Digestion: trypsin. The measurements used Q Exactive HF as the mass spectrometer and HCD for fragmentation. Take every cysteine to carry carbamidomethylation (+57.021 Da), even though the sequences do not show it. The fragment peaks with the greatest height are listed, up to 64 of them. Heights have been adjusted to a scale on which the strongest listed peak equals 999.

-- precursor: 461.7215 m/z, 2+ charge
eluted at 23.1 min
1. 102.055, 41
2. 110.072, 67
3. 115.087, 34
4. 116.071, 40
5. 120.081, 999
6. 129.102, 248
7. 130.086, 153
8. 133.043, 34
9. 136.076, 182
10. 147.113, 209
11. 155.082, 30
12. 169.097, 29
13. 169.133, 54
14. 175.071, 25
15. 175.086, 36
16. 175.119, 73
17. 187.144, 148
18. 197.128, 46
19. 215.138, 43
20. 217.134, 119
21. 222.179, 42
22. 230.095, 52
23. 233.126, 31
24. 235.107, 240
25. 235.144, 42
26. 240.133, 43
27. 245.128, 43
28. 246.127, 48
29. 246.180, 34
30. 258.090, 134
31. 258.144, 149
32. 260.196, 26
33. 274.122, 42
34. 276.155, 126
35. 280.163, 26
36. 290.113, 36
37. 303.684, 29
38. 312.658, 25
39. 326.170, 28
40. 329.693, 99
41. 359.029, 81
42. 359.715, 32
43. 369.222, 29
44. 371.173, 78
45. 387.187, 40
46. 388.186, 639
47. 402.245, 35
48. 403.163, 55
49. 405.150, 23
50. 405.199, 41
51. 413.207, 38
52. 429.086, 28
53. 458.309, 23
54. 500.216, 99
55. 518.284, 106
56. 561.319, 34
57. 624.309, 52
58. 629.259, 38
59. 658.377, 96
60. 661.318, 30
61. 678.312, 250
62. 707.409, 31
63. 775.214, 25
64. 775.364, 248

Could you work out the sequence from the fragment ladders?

Precursor (2+) at m/z 461.7215: neutral mass 921.428 Da.

y fragments, read from the C-terminus, starting with one water and one proton (19.018):
y1 147.113: +128.095 = K
y2 276.155: +129.042 = E
y3 405.199: +129.044 = E
y4 518.284: +113.085 = L/I
y5 678.312: +160.028 = C(+57.02)
y6 775.364: +97.052 = P
Subtracting the last y ion from MH+: 147.07 = F

The match is the peptide FPCLEEK. Its calculated mass is 921.427 Da. Telling L from I takes more than these masses.

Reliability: near certain, 99%
Ions assigned:
ion	m/z
y(1) +K	147.113
y(2) +E	276.155
y(3) +E	405.199
y(4) +L	518.284
y(5) +C	678.312
y(6) +P	775.364
y(6)²⁺	388.186
b(2) +FP	245.128
y(1)-H2O	129.102
y(1)-NH3	130.086
y(2)-H2O	258.144
y(3)-H2O	387.187
a(2)	217.134
int. PC-CO	230.095
int. CL-CO	246.127
int. PC	258.090
int. CL	274.122
int. PCL	371.173
int. CLE	403.163
int. PCLE	500.216
int. PCLEE	629.259
E immonium	102.055
F immonium	120.081
C(cam) immonium	133.043